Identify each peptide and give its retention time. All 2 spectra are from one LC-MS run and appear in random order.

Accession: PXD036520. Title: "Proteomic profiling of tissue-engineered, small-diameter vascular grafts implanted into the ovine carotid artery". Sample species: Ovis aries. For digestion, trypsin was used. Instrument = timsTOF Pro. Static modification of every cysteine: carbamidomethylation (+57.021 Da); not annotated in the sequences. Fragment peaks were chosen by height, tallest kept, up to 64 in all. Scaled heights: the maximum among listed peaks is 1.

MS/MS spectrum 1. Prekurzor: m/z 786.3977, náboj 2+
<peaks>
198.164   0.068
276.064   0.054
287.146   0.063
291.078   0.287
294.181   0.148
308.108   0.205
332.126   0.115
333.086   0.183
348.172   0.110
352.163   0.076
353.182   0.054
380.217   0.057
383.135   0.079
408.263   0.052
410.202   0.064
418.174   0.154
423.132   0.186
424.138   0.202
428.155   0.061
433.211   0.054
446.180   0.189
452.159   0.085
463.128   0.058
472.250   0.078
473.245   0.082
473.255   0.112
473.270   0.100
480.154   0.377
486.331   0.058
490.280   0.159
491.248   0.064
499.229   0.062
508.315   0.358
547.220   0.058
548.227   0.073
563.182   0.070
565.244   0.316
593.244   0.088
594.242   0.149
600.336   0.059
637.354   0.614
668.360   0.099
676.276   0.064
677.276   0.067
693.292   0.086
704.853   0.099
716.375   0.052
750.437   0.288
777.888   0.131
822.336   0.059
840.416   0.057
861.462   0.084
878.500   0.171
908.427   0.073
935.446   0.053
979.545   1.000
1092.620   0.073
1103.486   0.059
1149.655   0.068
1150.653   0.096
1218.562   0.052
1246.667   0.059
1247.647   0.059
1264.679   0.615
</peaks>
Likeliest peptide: FCN[Deamidated]GLTQIETLFK
Assignment confidence: 0.99
Peak assignments: y8 = 979.545, y11 = 1264.679, y5 = 637.354, b4 = 480.154, y4 = 508.315, a5 = 565.244, y6 = 750.437, b2 = 308.108, b3 = 423.132, internal CN[Deamidated]G = 333.086, y7 = 878.500, y8^2 = 490.280, y2 = 294.181, precursor-NH3^2 = 777.888, y10 13C = 1150.653, b5 = 593.244, a4 = 452.159, y7-NH3 = 861.462, y9 = 1092.620, y10 = 1149.655, internal ETLF = 491.248, b6-H2O = 676.276, b7 = 822.336, y11-H2O = 1246.667, y11-NH3 = 1247.647, b4-NH3 = 463.128, internal CN[Deamidated] = 276.064, b8 = 935.446
RT: 47.1 min

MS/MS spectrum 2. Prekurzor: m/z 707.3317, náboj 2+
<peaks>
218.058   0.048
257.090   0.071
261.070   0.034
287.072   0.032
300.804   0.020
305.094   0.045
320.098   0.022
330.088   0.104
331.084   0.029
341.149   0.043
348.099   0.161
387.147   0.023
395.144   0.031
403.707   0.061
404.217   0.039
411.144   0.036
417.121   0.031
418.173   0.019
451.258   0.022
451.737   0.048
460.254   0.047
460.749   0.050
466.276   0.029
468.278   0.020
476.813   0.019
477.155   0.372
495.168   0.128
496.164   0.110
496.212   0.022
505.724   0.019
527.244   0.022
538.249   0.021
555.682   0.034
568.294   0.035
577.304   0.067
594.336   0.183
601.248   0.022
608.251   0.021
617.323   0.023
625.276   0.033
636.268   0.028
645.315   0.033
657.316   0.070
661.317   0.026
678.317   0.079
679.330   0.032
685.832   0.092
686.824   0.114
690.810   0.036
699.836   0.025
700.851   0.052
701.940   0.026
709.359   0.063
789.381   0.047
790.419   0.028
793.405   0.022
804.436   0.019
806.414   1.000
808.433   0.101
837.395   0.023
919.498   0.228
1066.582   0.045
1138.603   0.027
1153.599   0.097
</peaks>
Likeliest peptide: [Carbamyl]-GCSFLPDQYRK
Assignment confidence: 0.90
Peak assignments: y6 = 806.414, b4-H2O = 477.155, y7 = 919.498, y4 = 594.336, b3 = 348.099, b4 = 495.168, b3-H2O = 330.088, y9 = 1153.599, y10^2 = 657.316, y9^2 = 577.304, y5 = 709.359, y6^2 = 403.707, y7-NH3^2 = 451.737, y6-NH3 = 789.381, y7^2 = 460.254, y8 = 1066.582, y9-H2O^2 = 568.294, b2 = 261.070, b10-H2O^2 = 625.276, y3 = 466.276, a3 = 320.098, b5 = 608.251
RT: 23.9 min